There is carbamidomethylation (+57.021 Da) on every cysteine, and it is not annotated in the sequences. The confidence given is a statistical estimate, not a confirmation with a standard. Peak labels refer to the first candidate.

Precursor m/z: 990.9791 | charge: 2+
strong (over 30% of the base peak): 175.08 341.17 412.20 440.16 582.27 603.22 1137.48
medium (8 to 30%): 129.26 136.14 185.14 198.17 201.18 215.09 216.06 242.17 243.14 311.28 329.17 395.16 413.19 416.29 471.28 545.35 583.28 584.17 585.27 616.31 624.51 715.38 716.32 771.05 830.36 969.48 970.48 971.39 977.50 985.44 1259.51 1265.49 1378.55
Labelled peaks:
175.08 y(1)
416.29 y(3)
545.35 y(4)
616.31 y(5)
715.38 y(6)
830.36 y(7)
977.50 y(8)
1137.48 y(9)
1265.49 y(10)
1378.55 y(11)
341.17 b(3)
440.16 b(4)
603.22 b(5)
716.32 b(6)
585.27 b(5)-H2O
412.20 a(4)
136.14 imm(Y)
Ranked matches:
1. [Gln->pyro-Glu]-QDNVYLQCFDVAELKR: 0.99
Mass error: +1.3 ppm | Bond coverage: 12 of 15 | Precursor neutral mass: 1979.944 Da | Order not fixed by the main ion series: Q1-N3, L14-K15

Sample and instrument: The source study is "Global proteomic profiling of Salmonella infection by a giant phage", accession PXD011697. The specimen is from Salmonella phage SPN3US. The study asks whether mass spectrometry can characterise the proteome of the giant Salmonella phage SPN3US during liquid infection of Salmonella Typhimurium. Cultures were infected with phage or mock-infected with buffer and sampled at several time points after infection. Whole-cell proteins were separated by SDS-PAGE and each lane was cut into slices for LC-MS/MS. Sample conditions: material: cells; medium: M9CA medium with glucose. Protease for the digest: trypsin. The mass spectrometer was Orbitrap Fusion Lumos. Fragments were measured at unit resolution, so match them within 0.5 m/z.